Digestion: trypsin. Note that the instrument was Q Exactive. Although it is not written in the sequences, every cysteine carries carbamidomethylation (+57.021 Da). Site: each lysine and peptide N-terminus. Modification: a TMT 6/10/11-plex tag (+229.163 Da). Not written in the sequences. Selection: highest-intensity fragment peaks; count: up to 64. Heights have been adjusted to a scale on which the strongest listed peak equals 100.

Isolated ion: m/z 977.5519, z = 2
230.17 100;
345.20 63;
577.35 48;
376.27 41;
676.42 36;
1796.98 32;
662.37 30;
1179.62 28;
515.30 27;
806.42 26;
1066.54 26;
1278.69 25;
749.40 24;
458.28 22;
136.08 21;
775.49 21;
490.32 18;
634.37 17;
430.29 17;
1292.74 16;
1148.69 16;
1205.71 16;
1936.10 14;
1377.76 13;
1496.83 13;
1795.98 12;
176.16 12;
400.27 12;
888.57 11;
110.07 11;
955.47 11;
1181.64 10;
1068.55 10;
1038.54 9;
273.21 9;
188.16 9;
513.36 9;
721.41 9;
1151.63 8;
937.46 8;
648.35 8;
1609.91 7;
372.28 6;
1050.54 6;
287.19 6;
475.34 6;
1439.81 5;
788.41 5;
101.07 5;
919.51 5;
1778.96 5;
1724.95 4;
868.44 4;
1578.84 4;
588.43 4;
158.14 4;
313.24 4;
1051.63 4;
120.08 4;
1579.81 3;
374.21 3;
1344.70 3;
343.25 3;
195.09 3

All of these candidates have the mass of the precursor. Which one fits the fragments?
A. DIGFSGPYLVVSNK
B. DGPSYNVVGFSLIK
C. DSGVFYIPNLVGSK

DIGFSGPYLVVSNK, choice A. Per candidate, the matched b and y ions number 24 for A, 4 for B and 4 for C.

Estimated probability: 90%
Assignments: 120.08 F immonium; 136.08 Y immonium; 230.17 tag ion; 345.20 b1; 374.21 internal PYL; 376.27 y1; 430.29 a2; 458.28 b2; 490.32 y2; 515.30 b3; 577.35 y3; 634.37 a4; 662.37 b4; 676.42 y4; 721.41 a5; 749.40 b5; 775.49 y5; 788.41 b6-H2O; 806.42 b6; 888.57 y6; 1038.54 a8; 1051.63 y7; 1066.54 b8; 1148.69 y8; 1151.63 a9; 1179.62 b9; 1205.71 y9; 1278.69 b10; 1292.74 y10; 1377.76 b11; 1439.81 y11; 1496.83 y12; 1578.84 b13; 1609.91 y13